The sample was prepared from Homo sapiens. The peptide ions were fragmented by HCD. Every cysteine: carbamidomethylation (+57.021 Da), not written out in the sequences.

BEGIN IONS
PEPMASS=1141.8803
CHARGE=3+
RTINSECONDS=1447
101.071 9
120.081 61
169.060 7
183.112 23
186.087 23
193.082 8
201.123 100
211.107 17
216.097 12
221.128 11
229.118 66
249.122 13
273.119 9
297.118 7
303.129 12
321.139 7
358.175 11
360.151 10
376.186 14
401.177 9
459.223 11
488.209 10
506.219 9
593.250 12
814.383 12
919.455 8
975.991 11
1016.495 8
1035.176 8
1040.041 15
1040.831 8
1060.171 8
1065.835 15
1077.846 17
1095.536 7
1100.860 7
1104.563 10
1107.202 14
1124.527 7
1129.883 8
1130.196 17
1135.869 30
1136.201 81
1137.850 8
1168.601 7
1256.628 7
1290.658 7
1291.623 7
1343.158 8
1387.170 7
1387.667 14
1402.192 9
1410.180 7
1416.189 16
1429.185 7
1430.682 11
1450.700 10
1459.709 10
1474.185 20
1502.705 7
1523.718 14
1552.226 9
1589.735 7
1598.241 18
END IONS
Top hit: EVFTSSSSSSSRQTRPILKEQSSSSFSQGQSS [99%]
Mods: none
Chemical formula: C140H227N43O57
Calculated monoisotopic mass: 3422.6186 Da
Cleavages seen: 17 of 31
Observed mass: 3422.619 Da
Order taken from the database: E1-V2, S10-R15, P16-I17, S22-F26
Peak identities: {"a2": 201.12, "prec-NH3^3+": 1136.20, "b2": 229.12, "immonium F": 120.08, "prec-H2O^3+": 1135.87, "internal-QG": 186.09, "y28^2+": 1474.19, "y30^2+": 1598.24, "b2-H2O": 211.11, "b26^2+": 1416.19, "b19^2+": 1040.04, "y30^3+": 1065.84, "b28^2+": 1523.72, "b3": 376.19, "y26^2+ 13C": 1387.67, "internal-FT": 249.12, "internal-QS": 216.10, "y3-H2O": 303.13, "b15^2+": 814.38, "y6": 593.25, "b3-H2O": 358.18, "b4-H2O": 459.22, "internal-FT-CO": 221.13, "y27^2+": 1430.68, "b18^2+": 975.99, "b27-H2O^2+": 1450.70, "b27^2+": 1459.71, "b20^2+": 1104.56, "y5-H2O": 488.21, "y4-H2O": 360.15, "y5": 506.22, "internal-SQGQ": 401.18, "internal-SQG": 273.12, "immonium Q": 101.07, "b29^2+": 1552.23, "b17^2+": 919.46, "y2": 193.08, "y26^2+": 1387.17, "y23^2+": 1256.63, "y3": 321.14, "y24-NH3^2+": 1291.62, "b21^2+": 1168.60, "y30-NH3^2+": 1589.74}